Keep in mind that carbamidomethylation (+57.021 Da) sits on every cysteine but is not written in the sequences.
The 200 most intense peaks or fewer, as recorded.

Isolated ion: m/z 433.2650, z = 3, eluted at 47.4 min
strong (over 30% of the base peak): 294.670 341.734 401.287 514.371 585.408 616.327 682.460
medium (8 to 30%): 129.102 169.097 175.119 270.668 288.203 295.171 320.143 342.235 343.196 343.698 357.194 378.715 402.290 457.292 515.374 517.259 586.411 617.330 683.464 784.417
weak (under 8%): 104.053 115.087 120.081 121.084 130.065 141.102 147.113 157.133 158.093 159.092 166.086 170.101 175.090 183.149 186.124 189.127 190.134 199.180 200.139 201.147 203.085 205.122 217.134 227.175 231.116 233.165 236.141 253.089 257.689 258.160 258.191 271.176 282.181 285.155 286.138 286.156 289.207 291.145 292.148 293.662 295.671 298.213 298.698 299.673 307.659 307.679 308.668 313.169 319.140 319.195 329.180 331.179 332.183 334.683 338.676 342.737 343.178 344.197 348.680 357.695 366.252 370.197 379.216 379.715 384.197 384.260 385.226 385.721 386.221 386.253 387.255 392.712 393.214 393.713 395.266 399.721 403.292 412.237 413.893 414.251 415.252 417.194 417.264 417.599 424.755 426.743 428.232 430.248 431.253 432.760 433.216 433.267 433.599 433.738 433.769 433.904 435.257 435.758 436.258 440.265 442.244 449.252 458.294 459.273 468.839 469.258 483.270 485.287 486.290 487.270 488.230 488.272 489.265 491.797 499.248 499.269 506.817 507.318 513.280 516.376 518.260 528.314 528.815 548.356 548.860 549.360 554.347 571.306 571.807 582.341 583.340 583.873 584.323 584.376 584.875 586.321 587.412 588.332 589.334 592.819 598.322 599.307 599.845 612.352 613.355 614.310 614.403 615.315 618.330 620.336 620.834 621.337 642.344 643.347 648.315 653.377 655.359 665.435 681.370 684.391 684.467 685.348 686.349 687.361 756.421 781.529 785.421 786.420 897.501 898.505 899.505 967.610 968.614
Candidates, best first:
- MAKWVPALLLR	99%
Elemental formula: C62H104N16O12S; Calculated monoisotopic mass: 1296.7740 Da; Precursor mass error: -0.7 ppm
Interpreted peaks:
ion	m/z
imm M	104.053
internal-PA-CO	141.102
y1-NH3	158.093
imm W	159.092
internal-PA	169.097
internal-PA+i	170.101
a2	175.090
y1	175.119
internal-LL-CO	199.180
internal-AK	200.139
y3(2+)	201.147
b2	203.085
internal-LL	227.175
y4(2+)	257.689
internal-WV-CO	258.160
y4(2+)+i	258.191
y2-NH3	271.176
internal-PAL	282.181
internal-WV	286.156
y2	288.203
y2+i	289.207
internal-ALL	298.213
b5(2+)	308.668
b3-H2O	313.169
b3	331.179
b3+i	332.183
y6(2+)	341.734
y6(2+)+i	342.235
y6(2+)+2i	342.737
b6-NH3(2+)	348.680
b6(2+)	357.194
b6(2+)+i	357.695
b7-NH3(2+)	384.197
y3-NH3	384.260
internal-AKW	386.221
b7(2+)	392.712
b7(2+)+i	393.214
b7(2+)+2i	393.713
internal-PALL	395.266
y3	401.287
y3+i	402.290
y3+2i	403.292
internal-KWV	414.251
internal-KWV+i	415.252
precursor(3+)	433.267
precursor(3+)+i	433.599
b8(2+)	449.252
internal-AKWV	485.287
internal-AKWV+i	486.290
a4	489.265
b4-H2O	499.248
y4	514.371
y4+i	515.374
y4+2i	516.376
b4	517.259
b4+i	518.260
y9(2+)	548.356
y9(2+)+i	548.860
y9(2+)+2i	549.360
y10(2+)	583.873
y10(2+)+i	584.376
y10(2+)+2i	584.875
y5	585.408
y5+i	586.411
y5+2i	587.412
a5	588.332
a5+i	589.334
b5-H2O	598.322
b5	616.327
b5+i	617.330
b5+2i	618.330
y6-NH3	665.435
y6	682.460
y6+i	683.464
y6+2i	684.467
a7	756.421
y7	781.529
b7	784.417
b7+i	785.421
b7+2i	786.420
b8	897.501
b8+i	898.505
b8+2i	899.505
y8	967.610
y8+i	968.614

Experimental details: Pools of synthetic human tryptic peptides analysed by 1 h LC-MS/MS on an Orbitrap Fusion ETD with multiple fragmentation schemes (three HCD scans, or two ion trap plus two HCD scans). Conditions of this sample: run type: standard. MS/MS fragmentation: HCD. Source: synthetic peptides.